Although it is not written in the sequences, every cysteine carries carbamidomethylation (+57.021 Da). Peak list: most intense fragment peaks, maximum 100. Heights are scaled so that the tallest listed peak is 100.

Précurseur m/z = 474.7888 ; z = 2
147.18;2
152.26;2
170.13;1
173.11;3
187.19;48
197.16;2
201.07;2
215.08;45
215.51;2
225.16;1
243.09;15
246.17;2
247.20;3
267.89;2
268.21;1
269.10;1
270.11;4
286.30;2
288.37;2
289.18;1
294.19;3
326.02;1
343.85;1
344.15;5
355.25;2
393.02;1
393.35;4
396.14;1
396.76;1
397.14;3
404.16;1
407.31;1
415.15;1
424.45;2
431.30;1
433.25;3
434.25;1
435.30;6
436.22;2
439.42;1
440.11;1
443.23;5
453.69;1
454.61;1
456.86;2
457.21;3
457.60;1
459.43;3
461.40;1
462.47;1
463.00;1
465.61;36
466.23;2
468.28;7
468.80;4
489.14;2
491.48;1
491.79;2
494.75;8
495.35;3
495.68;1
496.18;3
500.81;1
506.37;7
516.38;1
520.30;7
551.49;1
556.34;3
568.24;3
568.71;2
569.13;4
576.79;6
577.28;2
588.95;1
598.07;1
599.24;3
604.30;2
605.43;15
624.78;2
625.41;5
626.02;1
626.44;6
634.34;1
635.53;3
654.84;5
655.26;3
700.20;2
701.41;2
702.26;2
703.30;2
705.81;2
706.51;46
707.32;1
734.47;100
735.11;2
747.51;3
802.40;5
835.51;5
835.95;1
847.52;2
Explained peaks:
147.18  y1
393.35  y3
506.37  y4
605.43  y5
734.47  y6
847.52  y7
215.08  b2
344.15  b3
443.23  b4
556.34  b5
802.40  b7
187.19  a2
465.61  parent-H2O^2
Possible identities:
1. TLEVLFVK 99%
PTMs: none; Explained intensity: 51%; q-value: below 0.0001; Precursor neutral mass: 947.563 Da

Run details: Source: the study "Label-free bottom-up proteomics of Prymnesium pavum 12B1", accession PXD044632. The sample was taken from Prymnesium parvum. The sample: strain: 12B1; material: lyophilized cell pellet; extract: tryptic peptides (urea/SDS lysate). Proteolysis was carried out with trypsin. Mass spectrometer Orbitrap Fusion, fragmentation CID. Fragment tolerance: 0.5 m/z.